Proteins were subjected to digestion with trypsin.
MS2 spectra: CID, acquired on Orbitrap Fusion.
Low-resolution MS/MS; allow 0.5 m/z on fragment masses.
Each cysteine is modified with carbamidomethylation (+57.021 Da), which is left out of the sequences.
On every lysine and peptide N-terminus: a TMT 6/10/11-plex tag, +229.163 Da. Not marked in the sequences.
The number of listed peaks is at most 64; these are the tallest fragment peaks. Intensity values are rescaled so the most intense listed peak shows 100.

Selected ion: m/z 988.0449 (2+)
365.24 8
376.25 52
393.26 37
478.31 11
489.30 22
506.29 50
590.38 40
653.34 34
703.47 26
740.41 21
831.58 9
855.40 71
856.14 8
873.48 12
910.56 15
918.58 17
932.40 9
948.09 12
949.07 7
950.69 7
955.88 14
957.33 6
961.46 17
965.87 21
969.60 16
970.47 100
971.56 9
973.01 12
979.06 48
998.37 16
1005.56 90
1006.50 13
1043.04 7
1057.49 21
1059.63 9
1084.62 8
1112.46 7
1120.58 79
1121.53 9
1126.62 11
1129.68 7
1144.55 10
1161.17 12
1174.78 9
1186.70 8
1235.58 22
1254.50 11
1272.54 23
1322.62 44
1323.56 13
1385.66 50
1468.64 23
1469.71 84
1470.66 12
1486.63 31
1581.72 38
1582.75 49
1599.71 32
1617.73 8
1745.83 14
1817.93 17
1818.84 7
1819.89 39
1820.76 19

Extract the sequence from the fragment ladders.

The neutral mass of the precursor (m/z 988.0449, 2+) is 1974.075 Da.

y ladder, read from the C-terminal end, beginning with water plus a proton (19.018):
y1 376.25: +357.23 = K(+229.16)
y2 489.30: +113.05 = L/I
y3 590.38: +101.08 = T
y4 703.47: +113.09 = L/I
y5 831.58: +128.11 = Q
y6 918.58: +87.00 = S
y7 1005.56: +86.98 = S
y8 1120.58: +115.02 = D
y9 1235.58: +115.00 = D
y10 1322.62: +87.04 = S
y11 1469.71: +147.09 = F
y12 1582.75: +113.04 = L/I
Delta (MH+ - last y): 392.33 = Y with the terminal +229.16

Stepping through the b ions from the N-terminus, beginning from a proton (1.007):
b1 393.26: +392.25 = Y with the terminal +229.16
b2 506.29: +113.03 = L/I
b3 653.34: +147.05 = F
b4 740.41: +87.07 = S
b5 855.40: +114.99 = D
b6 970.47: +115.07 = D
b7 1057.49: +87.02 = S
b8 1144.55: +87.06 = S
b9 1272.54: +127.99 = Q
b10 1385.66: +113.12 = L/I
b11 1486.63: +100.97 = T
b12 1599.71: +113.08 = L/I
From the end of the b ladder to the whole peptide (MH+, less water): 357.36 = K(+229.16)

The match is YIFSDDSSQLTIK (calculated mass 1974.072 Da). Caveat: nothing in these steps tells L from I.

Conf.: almost certain
Annotated peaks: 365.24 (a1) | 376.25 (y1) | 393.26 (b1) | 478.31 (a2) | 489.30 (y2) | 506.29 (b2) | 590.38 (y3) | 653.34 (b3) | 703.47 (y4) | 740.41 (b4) | 831.58 (y5) | 855.40 (b5) | 918.58 (y6) | 970.47 (b6) | 971.56 (b6 M+1) | 979.06 (prec-18^2) | 1005.56 (y7) | 1006.50 (y7 M+1) | 1057.49 (b7) | 1120.58 (y8) | 1121.53 (y8 M+1) | 1144.55 (b8) | 1235.58 (y9) | 1254.50 (b9-18) | 1272.54 (b9) | 1322.62 (y10) | 1323.56 (y10 M+1) | 1385.66 (b10) | 1468.64 (b11-18) | 1469.71 (y11) | 1470.66 (y11 M+1) | 1486.63 (b11) | 1581.72 (b12-18) | 1582.75 (y12) | 1599.71 (b12)